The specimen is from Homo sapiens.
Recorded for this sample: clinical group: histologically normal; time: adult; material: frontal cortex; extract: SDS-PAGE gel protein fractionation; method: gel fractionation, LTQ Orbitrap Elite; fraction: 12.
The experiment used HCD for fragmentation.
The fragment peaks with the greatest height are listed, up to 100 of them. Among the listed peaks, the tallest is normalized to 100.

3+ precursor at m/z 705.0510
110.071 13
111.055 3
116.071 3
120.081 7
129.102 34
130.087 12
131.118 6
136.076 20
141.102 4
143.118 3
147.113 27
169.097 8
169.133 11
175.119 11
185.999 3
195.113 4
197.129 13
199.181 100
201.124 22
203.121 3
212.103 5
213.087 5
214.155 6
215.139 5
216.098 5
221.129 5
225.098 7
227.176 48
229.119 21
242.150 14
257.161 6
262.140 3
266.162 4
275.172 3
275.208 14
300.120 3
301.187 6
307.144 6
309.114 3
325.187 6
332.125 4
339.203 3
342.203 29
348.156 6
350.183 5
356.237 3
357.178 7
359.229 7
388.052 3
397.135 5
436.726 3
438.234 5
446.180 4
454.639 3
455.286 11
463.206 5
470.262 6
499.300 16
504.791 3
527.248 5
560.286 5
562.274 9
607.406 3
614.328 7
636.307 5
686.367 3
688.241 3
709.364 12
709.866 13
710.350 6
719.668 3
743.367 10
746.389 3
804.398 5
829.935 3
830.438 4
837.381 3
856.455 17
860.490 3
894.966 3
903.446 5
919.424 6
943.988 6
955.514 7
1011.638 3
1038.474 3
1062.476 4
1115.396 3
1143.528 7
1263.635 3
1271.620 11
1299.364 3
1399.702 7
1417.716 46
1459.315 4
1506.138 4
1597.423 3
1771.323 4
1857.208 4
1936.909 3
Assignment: IILDIQPGGNHVIEDSHKK [0.99]
Mods: none; Chemical formula: C93H153N27O29; Calculated monoisotopic mass: 2112.1328 Da; Error: -0.7 ppm; Intensity explained: 62%; Taxon: Homo sapiens; Stretches of unproven order: L3-D4, I5-Q6, P7-G8, G9-H11, S16-H17
Matched peaks:
147.113,y1
275.208,y2
499.300,y4
614.328,y5
743.367,y6
856.455,y7
955.514,y8
1263.635,y11
1417.716,y13
709.364,y13++
829.935,y15++
943.988,y17++
227.176,b2
455.286,b4
129.102,y1-H2O
130.087,y1-NH3
1399.702,y13-H2O
199.181,a2
201.124,LD-CO internal
212.103,PGG internal
214.155,IQ-CO internal
225.098,SH internal
229.119,LD internal
242.150,IQ internal
266.162,HK internal
339.203,IQP internal
342.203,ILD internal
357.178,DIQ internal
463.206,PGGNH internal
470.262,LDIQ internal
562.274,PGGNHV internal
110.071,immonium H
709.866,y13++ M+1
830.438,y15++ M+1